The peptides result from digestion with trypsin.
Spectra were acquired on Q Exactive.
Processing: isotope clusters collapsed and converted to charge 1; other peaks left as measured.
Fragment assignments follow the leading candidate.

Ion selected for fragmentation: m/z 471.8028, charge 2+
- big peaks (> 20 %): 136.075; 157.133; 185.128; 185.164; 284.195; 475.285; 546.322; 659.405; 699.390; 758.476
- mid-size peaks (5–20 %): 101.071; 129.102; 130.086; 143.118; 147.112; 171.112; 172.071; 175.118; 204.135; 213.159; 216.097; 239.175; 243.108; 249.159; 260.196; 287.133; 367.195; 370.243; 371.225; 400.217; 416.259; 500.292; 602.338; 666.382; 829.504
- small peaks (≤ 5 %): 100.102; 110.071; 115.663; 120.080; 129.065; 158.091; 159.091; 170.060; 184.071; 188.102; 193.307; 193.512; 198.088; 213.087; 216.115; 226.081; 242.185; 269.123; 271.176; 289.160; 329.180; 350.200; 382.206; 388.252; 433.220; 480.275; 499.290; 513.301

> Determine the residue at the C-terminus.
Lysine, K.

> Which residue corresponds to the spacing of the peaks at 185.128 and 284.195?
A difference of 99.067 is observed; it matches valine (V), residue mass 99.068.

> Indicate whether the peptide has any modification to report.
The answer is no.

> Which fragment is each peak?
y_1	147.112
y_2	260.196
y_3	388.252
y_4	475.285
y_5	546.322
y_6	659.405
y_7	758.476
y_8	829.504
b_2	185.128
b_3	284.195
y_1-H2O	129.102
y_1-NH3	130.086
y_2-H2O	242.185
y_3-H2O	370.243
y_3-NH3	371.225
b_7-NH3	666.382
a_2	157.133
internal-AV-CO	143.118
internal-AV	171.112
internal-VL-CO	185.164
internal-SQ-CO	188.102
internal-SQ-H2O	198.088
internal-VL	213.159
internal-SQ	216.097
internal-ASQ-H2O	269.123
internal-ASQ	287.133
internal-SQL	329.180
internal-LASQ	400.217
Q immonium	101.071

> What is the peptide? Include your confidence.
{"LAVLASQLK": "99%"}

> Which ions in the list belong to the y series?
y1, y2, y3, y4, y5, y6, y7 and y8.

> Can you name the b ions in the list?
b2 and b3.

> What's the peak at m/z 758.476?
m/z 758.476 is assigned as y_7, that is, the last 7 residues (VLASQLK), charge 1+.

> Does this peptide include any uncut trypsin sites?
No missed sites.